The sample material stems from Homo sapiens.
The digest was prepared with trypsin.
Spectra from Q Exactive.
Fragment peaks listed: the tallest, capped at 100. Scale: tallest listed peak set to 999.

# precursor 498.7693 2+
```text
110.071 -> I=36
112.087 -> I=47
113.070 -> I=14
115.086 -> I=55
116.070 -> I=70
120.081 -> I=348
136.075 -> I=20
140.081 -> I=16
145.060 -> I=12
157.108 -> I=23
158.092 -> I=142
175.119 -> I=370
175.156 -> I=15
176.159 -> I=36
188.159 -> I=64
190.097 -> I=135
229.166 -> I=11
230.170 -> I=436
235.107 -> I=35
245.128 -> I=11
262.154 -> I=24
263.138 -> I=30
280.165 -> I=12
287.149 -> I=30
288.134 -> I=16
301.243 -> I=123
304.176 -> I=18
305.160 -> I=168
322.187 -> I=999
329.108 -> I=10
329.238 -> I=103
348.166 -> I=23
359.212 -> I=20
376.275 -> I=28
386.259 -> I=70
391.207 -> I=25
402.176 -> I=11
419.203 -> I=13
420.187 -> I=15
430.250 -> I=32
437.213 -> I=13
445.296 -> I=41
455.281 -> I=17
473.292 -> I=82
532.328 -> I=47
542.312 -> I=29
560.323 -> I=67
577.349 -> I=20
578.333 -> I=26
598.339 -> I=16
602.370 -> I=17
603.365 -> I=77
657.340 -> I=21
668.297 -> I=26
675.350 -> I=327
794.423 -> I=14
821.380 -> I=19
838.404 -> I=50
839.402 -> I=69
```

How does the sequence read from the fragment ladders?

The precursor m/z of 498.7693 at charge 2+ translates to a neutral mass of 995.524 Da.

Start at 19.018 (water plus a proton) and follow the y series from the C-terminus:
y1 175.119: +156.101 = R
y2 322.187: +147.068 = F
y3 437.213: +115.026 = tentatively D
y 668.297: +231.084 = perhaps A + C(+57.02) (order unknown)
Intact peptide (MH+) less the final y ion: 328.23 = V with the terminal +229.16

b ions: N-terminus first, starting mass one proton (1.007):
b1 329.238: +328.231 = V with the terminal +229.16
b2 386.259: +57.021 = G
b3 473.292: +87.033 = S
b4 560.323: +87.031 = S
b5 675.350: +115.027 = tentatively D
How far from the last b ion to MH+ minus water? 303.17 = perhaps F + R (order unknown)

Sequence with mass gaps: (tmt)-VGSS<115.027>FR.

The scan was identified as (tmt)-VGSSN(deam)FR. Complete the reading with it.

Gap 115.027 -> N(deam) (115.027)
Peptide mass: 995.524 Da (calculated).

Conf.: 0.99
Assigned peaks:
| m/z | ion |
|---|---|
| 322.187 | y2 |
| 230.170 | cleaved tag |
| 175.119 | y1 |
| 120.081 | imm(F) |
| 675.350 | b5 |
| 305.160 | y2-NH3 |
| 158.092 | y1-NH3 |
| 301.243 | a1 |
| 329.238 | b1 |
| 473.292 | b3 |
| 386.259 | b2 |
| 560.323 | b4 |
| 532.328 | a4 |
| 112.087 | imm(R-NH3) |
| 445.296 | a3 |
| 542.312 | b4-H2O |
| 668.297 | y6 |
| 157.108 | y1-H2O |
| 657.340 | b5-H2O |
| 304.176 | y2-H2O |
| 455.281 | b3-H2O |
| 420.187 | y3-NH3 |
| 437.213 | y3 |
| 419.203 | y3-H2O |
| 145.060 | int GS |